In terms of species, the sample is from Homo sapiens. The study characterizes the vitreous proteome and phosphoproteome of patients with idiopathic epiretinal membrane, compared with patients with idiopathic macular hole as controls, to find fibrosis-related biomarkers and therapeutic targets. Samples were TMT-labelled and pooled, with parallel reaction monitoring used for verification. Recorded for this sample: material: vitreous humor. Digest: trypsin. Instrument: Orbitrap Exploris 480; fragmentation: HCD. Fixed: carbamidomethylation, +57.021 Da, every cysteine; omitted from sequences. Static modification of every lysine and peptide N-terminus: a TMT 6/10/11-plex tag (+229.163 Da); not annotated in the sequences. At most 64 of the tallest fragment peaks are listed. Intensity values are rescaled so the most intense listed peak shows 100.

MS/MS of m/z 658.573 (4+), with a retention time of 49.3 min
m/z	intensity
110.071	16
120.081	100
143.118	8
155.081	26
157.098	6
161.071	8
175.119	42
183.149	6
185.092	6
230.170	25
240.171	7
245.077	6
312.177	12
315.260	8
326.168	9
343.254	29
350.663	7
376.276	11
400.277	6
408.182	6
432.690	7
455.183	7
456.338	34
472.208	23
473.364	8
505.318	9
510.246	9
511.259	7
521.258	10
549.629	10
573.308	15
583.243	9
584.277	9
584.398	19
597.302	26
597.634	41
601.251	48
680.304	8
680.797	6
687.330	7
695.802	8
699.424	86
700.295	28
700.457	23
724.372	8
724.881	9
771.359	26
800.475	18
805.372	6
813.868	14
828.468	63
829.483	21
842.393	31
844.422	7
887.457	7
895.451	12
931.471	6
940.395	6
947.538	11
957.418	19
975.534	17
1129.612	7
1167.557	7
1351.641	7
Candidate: no confident match
Observed mass: 2630.263 Da